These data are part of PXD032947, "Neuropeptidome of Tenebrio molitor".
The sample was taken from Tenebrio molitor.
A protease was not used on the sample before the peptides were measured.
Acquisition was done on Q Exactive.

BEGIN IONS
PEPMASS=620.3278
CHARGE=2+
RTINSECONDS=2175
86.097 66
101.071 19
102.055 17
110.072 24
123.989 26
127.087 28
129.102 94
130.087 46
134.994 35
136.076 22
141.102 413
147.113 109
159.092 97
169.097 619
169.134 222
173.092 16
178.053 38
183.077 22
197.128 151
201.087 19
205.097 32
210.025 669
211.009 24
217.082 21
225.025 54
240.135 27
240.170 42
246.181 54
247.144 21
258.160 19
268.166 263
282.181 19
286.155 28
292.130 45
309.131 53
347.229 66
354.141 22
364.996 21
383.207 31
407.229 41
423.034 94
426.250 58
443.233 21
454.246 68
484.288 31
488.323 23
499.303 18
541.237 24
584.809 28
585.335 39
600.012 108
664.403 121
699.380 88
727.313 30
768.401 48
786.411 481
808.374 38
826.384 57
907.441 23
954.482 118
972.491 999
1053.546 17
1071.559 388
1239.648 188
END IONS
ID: APVWSNTHTVK - almost certain
Modifications: none | Molecular formula: C56H86N16O16 | Calculated mass: 1238.6408 Da | Precursor error: +0.2 ppm | From protein: C1 family cathepsin L11 (GEV33_011899, A0A0B5IZ56) | Position in protein: 25-35 | Species: Tenebrio molitor | Observed mass: 1238.641 Da | Order not shown by the fragments: none
Fragment ions: {"147.113": "y1", "246.181": "y2", "347.229": "y3", "484.288": "y4", "585.335": "y5", "699.380": "y6", "786.411": "y7", "972.491": "y8", "1071.559": "y9", "584.809": "y10^2+", "169.097": "b2", "268.166": "b3", "454.246": "b4", "129.102": "y1-18", "130.087": "y1-17", "768.401": "y7-18", "954.482": "y8-18", "1053.546": "y9-18", "141.102": "a2", "240.170": "a3", "426.250": "a4", "1239.648": "p", "169.134": "int PV-28", "197.128": "int PV", "258.160": "int VW-28", "286.155": "int VW", "383.207": "int PVW", "110.072": "imm(H)", "159.092": "imm(W)"}